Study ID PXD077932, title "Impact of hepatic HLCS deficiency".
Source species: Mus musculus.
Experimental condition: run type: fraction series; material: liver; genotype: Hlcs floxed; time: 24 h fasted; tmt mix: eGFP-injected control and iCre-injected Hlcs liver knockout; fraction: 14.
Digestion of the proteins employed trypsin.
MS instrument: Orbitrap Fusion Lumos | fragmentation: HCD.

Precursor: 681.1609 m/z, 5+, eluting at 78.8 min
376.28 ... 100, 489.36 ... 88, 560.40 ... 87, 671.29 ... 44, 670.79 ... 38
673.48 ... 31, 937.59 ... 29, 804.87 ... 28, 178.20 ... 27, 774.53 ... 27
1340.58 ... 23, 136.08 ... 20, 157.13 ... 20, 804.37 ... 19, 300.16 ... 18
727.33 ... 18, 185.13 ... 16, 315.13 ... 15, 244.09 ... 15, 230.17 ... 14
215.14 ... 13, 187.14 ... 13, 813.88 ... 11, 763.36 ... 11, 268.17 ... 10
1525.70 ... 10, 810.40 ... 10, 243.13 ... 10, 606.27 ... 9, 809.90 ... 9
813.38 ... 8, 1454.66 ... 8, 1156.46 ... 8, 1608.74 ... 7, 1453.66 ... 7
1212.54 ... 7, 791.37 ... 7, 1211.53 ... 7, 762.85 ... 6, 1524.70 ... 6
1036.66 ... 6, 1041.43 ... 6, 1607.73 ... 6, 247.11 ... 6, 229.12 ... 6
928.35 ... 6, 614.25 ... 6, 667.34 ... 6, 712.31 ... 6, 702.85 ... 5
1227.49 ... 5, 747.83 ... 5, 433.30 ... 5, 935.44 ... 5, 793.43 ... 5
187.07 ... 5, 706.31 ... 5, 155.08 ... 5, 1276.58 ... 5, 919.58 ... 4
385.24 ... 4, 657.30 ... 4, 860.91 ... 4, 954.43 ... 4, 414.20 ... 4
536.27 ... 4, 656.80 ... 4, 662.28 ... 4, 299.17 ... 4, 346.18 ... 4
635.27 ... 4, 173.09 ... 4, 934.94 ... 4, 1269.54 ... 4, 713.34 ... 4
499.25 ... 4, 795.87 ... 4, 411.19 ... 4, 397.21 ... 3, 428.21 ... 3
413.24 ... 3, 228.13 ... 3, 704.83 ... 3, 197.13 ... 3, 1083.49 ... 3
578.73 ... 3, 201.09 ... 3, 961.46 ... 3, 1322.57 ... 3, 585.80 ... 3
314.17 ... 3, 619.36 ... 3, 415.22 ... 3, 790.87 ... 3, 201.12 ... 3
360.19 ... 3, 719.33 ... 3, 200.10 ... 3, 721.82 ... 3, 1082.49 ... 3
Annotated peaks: y1 +K[TMT6plex] (376.28) | y2 +L (489.36) | y3 +A (560.40) | y4 +L (673.48) | y5 +T (774.53) | y6 +Y (937.59) | y7 +V (1036.66) | b2 +LA (185.13) | b3 +D (300.16) | b4 +L (413.24) | b8 (954.43) | b9 +Q (1082.49) | b10 +E (1211.53) | b10^2 (606.27) | b11 +E (1340.58) | b11^2 (670.79) | b12 +L (1453.66) | b12^2 (727.33) | b13 +A (1524.70) | b13^2 (762.85) | b14^2 +T (813.38) | y6-H2O (919.58) | b11-CH4SO (1276.58) | b11-H2O (1322.57) | b11-NH3^2 (662.28) | b14-H2O (1607.73) | b14-H2O^2 (804.37) | b15-H2O^2 (860.91) | a2 (157.13) | a4 (385.24) | internal AT-H2O (155.08) | internal AT (173.09) | internal AD (187.07) | internal TI-CO (187.14) | internal TI-H2O (197.13) | internal AGA (200.10) | internal EA (201.09) | internal DL-CO (201.12) | internal TI (215.14) | internal GAV (228.13) | internal DL (229.12) | internal EL (243.13) | internal DAG (244.09) | internal AGAV (299.17) | internal ELA (314.17) | internal DAGA (315.13) | internal ELAT (415.22) | Y immonium (136.08) | cleaved tag (230.17) | b11^2 13C (671.29) | b13^2 13C (763.36) | b14-H2O^2 13C (804.87) | b14^2 13C (813.88) | b9 13C (1083.49) | b10 13C (1212.54) | b12 13C (1454.66) | b13 13C (1525.70) | b14-H2O 13C (1608.74)
Likeliest peptide: LADLM[Oxidation]EQHQEELATIEALDAGAVYTLALK[TMT6plex]
Conf.: fairly confident
Next best: none found
Error: +1.2 ppm
Intensity explained: 80%
Backbone bonds with an ion: 17 of 28
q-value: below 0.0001
Protein's organism: Mus musculus